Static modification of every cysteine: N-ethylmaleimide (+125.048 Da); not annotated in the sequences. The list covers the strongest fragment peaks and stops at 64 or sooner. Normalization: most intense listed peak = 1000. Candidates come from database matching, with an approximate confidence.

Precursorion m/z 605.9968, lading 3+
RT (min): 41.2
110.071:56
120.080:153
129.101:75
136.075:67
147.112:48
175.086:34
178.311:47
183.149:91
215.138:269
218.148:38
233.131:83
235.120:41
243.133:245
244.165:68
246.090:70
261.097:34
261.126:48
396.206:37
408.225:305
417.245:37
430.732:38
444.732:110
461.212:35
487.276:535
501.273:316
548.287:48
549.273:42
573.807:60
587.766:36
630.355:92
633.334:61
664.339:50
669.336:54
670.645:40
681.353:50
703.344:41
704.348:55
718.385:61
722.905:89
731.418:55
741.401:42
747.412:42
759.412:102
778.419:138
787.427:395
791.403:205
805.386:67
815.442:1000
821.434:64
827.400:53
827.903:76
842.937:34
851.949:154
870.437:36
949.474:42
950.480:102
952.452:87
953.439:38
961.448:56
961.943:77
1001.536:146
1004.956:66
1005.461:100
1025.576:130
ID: LEEGKPHPIPGLMAQAK
Probability correct: 99%
Elemental formula: C81H134N22O23S; Precursor error: -1.5 ppm; Backbone bonds with an ion: 12 of 16; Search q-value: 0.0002; Neutral mass: 1814.969 Da
Matched peaks:
mz,ion
147.112,y1 +K
218.148,y2 +A
417.245,y4 +AQ
548.287,y5 +M
718.385,y7 +GL
815.442,y8 +P
408.225,y8++
1025.576,y10 +PI
630.355,y12++ +PH
722.905,y14++ +GK
787.427,y15++ +E
851.949,y16++ +E
243.133,b2 +LE
791.403,b7
396.206,b7++
444.732,b8++ +P
1001.536,b9 +I
501.273,b9++
129.101,y1-H2O
778.419,y15-H2O++
842.937,y16-H2O++
870.437,b8-H2O
215.138,a2
235.120,int PH
110.071,immonium H

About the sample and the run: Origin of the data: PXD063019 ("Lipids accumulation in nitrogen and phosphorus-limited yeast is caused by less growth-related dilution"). Species in the dataset: Yarrowia lipolytica and Rhodotorula toruloides. Sample conditions: strain: IFO0880; material: cells; method: label-free data-dependent acquisition, Orbitrap Fusion Lumos. The proteins underwent trypsin digestion. Note that fragmentation was by HCD.